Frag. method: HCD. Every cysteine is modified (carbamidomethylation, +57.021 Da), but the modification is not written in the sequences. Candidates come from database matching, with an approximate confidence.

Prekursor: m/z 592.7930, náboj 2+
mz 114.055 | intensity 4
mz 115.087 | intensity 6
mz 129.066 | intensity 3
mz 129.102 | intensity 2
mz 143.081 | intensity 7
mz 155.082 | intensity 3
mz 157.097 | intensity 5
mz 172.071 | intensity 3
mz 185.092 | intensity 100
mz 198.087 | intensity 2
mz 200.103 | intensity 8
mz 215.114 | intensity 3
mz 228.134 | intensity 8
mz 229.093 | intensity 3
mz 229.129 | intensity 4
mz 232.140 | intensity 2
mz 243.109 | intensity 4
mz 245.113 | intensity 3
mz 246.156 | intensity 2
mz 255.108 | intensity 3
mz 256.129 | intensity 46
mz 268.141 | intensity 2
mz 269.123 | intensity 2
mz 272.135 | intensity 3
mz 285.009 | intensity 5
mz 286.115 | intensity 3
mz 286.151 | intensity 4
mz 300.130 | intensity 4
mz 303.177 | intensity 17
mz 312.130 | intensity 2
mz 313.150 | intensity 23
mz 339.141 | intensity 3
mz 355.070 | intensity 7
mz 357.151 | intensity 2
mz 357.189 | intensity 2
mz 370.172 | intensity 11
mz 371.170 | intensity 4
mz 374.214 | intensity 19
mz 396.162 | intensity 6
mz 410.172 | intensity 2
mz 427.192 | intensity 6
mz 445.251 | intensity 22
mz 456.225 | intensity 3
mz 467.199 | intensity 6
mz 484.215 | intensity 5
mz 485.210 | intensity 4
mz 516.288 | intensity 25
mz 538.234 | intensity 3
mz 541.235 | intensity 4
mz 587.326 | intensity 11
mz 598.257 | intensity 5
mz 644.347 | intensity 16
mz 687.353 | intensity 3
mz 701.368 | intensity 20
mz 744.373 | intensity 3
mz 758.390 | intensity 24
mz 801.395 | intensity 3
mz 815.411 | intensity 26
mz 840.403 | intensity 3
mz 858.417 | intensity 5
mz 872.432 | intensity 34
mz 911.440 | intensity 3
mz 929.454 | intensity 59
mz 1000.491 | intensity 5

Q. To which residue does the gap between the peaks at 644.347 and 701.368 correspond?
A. The spacing comes out at 57.021. That corresponds to glycine (G), residue mass 57.021.

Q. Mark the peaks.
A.
y2 +RA: 246.156
y3 +G: 303.177
y4 +A: 374.214
y5 +A: 445.251
y6 +A: 516.288
y7 +A: 587.326
y8 +G: 644.347
y9 +G: 701.368
y10 +G: 758.390
y11 +G: 815.411
y12 +G: 872.432
y13 +G: 929.454
y14 +A: 1000.491
b1 +[Acetyl]-A: 114.055
b2 +A: 185.092
b3 +A: 256.129
b4 +G: 313.150
b5 +G: 370.172
b6 +G: 427.192
b7 +G: 484.215
b8 +G: 541.235
b9 +G: 598.257
y2-NH3: 229.129
y3-NH3: 286.151
y4-NH3: 357.189
a2: 157.097
a3: 228.134
internal AA-CO: 115.087
internal AG: 129.066
internal AA: 143.081
internal GGG: 172.071
internal AAG: 200.103
internal GGGG: 229.093
internal AGGG: 243.109

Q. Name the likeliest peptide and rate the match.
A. [Acetyl]-AAAGGGGGGAAAAGRA (high, 99%)

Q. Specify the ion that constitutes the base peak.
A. m/z: 185.092 | Ion: b2 | Description: the first 2 residues (AA), charge 1+